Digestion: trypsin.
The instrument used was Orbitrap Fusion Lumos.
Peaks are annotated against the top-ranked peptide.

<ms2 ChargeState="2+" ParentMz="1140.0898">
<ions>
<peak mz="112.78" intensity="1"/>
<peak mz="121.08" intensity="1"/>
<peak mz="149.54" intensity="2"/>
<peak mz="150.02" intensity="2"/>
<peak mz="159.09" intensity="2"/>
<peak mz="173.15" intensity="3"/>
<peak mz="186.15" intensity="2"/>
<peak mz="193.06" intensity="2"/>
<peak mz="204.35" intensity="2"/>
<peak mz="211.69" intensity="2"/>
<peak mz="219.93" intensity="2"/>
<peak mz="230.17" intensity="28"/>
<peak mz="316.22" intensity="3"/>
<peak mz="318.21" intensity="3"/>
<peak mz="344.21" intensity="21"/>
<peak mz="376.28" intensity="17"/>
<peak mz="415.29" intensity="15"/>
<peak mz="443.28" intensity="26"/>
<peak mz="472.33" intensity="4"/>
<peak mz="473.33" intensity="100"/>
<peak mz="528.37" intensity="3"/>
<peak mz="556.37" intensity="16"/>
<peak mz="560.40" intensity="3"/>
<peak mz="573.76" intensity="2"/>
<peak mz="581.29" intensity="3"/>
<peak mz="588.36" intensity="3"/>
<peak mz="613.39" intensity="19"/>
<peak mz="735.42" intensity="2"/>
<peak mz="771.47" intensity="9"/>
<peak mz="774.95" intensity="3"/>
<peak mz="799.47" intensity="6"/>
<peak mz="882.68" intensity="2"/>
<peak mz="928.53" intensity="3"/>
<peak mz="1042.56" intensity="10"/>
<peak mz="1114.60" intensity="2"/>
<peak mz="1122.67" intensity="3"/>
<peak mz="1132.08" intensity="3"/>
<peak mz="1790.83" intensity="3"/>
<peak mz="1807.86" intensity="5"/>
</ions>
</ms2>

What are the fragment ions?
  376.28 y1 +K[TMT6plex]
  473.33 y2 +P
  588.36 y3 +D
  735.42 y4 +F
  344.21 b1 +[TMT6plex]-N
  443.28 b2 +V
  556.37 b3 +L
  613.39 b4 +G
  799.47 b5 +W
  1042.56 b7 +QD
  316.22 a1
  415.29 a2
  528.37 a3
  771.47 a5
  159.09 immonium W
  230.17 whole tag

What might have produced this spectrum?
[TMT6plex]-NVLGWQDANSTEFDPK[TMT6plex] [99%]

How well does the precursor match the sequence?
The computed m/z is 1140.0891; the error is therefore +0.7 ppm.

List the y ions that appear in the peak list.
y1, y2, y3 and y4.

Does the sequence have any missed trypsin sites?
There are none.